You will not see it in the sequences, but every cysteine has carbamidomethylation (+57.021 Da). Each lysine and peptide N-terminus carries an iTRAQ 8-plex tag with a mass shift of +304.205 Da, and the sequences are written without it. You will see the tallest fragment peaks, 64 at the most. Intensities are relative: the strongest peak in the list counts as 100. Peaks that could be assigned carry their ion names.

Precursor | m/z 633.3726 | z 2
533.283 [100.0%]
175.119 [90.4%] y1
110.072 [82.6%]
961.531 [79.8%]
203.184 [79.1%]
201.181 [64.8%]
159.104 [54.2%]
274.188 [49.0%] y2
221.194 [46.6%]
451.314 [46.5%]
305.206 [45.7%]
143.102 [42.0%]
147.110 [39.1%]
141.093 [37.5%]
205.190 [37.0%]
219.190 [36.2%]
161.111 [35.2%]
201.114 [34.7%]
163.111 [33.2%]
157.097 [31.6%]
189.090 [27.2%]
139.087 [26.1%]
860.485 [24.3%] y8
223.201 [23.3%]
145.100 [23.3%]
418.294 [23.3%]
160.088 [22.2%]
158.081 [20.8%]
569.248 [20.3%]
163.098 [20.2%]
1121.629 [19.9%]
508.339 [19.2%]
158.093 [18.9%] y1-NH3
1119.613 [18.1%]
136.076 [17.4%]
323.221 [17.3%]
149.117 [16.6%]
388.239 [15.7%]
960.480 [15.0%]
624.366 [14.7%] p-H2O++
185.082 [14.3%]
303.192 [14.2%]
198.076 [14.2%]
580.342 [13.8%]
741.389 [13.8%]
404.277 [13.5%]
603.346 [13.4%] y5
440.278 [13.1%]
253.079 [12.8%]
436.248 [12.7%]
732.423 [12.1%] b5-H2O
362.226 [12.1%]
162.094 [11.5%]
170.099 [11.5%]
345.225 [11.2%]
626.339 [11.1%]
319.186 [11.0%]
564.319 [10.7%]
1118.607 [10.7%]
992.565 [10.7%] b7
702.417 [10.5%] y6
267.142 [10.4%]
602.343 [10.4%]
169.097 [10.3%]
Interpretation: TGTVSLEVR
Chance of being right: 0.90
Lower-ranked matches: none in contention
PTMs: only the fixed ones
Matched intensity: 14%
Precursor neutral mass: 1264.731 Da
Order not shown by the fragments: G2-T3, S5-E7

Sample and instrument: The origin of the sample is Sus scrofa domesticus. Weaned piglets were fed a control diet (1.31% lysine), a lysine-deficient diet (0.83%), or a lysine-deficient diet followed by rescue with the control level, to test whether satellite cells and the mTORC1 pathway mediate lysine-driven muscle growth. Longissimus dorsi muscle from day 28 was analysed by 8-plex iTRAQ proteomics, with the three diet groups multiplexed in each run. Sample conditions: run type: fraction series; strain: Duroc x Landrace x Large White crossbred; material: longissimus dorsi skeletal muscle; multiplexed diets: control (1.31% lysine), lysine deficiency (0.83% lysine), lysine rescue, pooled reference; fraction: 14. Digestion was done with trypsin. The instrument was Orbitrap Fusion, and the fragmentation method was HCD.